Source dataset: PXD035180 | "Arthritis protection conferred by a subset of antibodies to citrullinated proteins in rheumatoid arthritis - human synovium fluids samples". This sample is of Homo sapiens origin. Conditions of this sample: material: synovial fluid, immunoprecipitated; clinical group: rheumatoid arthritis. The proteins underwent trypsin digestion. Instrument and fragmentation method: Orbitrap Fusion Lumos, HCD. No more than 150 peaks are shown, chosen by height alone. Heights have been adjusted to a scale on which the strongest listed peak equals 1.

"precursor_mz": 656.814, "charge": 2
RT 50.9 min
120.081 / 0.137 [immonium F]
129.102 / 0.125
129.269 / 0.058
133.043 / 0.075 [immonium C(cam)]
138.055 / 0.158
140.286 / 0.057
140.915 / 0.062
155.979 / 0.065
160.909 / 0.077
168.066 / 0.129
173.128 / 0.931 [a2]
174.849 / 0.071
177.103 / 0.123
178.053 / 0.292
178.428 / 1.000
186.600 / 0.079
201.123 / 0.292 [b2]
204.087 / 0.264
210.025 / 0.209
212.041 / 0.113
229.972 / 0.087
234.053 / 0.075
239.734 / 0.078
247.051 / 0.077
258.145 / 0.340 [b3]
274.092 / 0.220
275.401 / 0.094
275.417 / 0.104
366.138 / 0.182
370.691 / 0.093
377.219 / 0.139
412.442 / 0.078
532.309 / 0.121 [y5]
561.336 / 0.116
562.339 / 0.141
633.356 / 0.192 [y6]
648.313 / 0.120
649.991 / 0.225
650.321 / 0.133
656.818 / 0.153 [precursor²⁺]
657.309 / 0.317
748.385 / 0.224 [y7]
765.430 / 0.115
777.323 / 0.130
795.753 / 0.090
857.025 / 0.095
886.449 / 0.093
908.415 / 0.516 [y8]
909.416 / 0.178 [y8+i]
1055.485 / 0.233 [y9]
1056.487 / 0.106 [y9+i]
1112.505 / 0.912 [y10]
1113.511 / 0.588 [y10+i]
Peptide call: SLGFC(cam)DTTNKGL
Reliability: very strong, 99%
Monoisotopic mass: 1311.6129 Da
Share of listed intensity explained: 47%
Backbone bonds with an ion: 6 of 11
From protein: Complement C1q subcomponent subunit A (C1QA, P02745)
Peptide ends: one end was not made by the enzyme